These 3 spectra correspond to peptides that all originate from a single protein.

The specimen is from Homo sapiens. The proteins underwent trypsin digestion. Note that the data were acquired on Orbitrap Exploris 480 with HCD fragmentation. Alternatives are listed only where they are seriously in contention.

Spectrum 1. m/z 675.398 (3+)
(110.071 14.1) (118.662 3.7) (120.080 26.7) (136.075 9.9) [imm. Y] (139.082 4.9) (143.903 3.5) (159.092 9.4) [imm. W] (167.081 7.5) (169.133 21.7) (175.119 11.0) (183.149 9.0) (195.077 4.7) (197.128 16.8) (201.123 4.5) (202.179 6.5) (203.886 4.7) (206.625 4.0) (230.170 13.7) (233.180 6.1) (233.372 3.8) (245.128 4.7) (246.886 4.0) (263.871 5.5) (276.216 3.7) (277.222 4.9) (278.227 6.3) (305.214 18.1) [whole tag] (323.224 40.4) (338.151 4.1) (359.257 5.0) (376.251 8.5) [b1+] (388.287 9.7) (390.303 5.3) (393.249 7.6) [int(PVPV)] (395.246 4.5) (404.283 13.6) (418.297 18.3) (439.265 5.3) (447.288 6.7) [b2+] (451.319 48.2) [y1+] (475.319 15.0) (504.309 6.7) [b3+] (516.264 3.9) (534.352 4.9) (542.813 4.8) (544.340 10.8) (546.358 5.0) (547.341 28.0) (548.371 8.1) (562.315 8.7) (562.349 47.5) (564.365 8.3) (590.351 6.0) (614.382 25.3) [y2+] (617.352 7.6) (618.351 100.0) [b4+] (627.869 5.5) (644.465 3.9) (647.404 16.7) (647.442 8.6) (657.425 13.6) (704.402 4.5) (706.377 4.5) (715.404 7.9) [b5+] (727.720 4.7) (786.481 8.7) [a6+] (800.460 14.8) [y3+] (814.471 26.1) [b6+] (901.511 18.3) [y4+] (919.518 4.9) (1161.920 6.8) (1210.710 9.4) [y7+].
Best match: [+304.2071]-AAGNPVPVITWYK[+304.2071], very high, 99%

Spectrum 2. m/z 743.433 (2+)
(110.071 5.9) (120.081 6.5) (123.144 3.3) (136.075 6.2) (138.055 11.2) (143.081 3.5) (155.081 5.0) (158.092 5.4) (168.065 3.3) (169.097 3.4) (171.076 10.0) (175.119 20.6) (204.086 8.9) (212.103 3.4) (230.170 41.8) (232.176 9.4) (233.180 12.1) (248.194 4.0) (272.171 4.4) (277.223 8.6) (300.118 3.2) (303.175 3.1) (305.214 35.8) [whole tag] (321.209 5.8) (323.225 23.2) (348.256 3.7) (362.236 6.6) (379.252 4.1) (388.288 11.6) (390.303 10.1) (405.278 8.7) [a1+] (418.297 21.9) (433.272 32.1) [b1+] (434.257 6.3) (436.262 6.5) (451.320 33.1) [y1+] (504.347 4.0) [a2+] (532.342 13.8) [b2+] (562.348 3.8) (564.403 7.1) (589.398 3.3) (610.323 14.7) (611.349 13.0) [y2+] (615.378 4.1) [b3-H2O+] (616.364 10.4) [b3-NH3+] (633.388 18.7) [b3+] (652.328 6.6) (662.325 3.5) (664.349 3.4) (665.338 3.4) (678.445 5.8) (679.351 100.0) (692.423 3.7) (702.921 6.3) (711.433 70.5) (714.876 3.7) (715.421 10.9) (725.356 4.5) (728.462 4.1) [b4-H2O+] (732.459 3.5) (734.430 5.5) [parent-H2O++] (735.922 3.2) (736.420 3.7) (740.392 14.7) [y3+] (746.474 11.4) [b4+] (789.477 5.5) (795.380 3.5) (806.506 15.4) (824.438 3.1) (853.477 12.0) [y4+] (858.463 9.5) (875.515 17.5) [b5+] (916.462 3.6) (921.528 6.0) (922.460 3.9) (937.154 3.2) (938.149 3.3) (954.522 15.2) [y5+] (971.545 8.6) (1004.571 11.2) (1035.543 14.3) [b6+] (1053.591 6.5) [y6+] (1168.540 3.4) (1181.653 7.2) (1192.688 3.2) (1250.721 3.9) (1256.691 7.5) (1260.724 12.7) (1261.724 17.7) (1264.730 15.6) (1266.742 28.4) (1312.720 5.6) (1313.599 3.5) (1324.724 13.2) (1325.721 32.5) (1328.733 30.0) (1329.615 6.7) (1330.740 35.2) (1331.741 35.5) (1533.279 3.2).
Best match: [+304.2071]-QVTLEC[+57.0215]K[+304.2071], very high, 99%

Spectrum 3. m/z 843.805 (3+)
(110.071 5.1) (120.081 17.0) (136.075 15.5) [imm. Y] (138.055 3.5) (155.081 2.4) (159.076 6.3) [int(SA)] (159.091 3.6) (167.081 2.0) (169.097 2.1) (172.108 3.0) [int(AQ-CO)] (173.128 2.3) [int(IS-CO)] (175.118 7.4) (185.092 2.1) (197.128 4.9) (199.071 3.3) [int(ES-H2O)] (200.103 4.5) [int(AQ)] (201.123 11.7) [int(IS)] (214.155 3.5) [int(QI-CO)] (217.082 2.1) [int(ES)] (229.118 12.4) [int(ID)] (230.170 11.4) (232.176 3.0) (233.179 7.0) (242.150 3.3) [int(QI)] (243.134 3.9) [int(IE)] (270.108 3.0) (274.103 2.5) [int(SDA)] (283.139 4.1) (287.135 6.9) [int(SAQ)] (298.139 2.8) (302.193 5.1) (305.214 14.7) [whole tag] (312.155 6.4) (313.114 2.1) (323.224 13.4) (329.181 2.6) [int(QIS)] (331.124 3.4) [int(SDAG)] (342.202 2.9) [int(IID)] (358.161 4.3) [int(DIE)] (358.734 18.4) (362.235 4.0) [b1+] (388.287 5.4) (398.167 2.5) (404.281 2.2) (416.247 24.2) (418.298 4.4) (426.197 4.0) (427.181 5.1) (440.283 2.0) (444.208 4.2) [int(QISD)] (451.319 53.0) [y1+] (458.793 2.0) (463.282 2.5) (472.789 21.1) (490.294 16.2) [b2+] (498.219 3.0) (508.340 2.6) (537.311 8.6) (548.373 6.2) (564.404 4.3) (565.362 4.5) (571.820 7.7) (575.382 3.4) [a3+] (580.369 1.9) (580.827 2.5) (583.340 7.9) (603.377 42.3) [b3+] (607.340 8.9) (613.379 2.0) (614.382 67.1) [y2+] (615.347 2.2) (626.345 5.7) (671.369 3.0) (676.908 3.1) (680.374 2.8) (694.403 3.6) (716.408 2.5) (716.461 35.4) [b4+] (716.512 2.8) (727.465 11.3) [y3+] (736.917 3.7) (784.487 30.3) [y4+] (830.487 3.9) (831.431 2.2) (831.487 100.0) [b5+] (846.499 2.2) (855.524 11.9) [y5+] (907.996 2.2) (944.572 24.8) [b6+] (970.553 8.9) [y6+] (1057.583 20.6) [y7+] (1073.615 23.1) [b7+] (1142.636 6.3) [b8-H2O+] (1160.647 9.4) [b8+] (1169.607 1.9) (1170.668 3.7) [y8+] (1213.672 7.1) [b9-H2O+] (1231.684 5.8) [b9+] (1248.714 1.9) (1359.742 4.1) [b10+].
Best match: [+304.2071]-GQIIDIESAQISDAGIYK[+304.2071], very high, 99%

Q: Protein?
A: Hemicentin-1 (HMCN1, Q96RW7).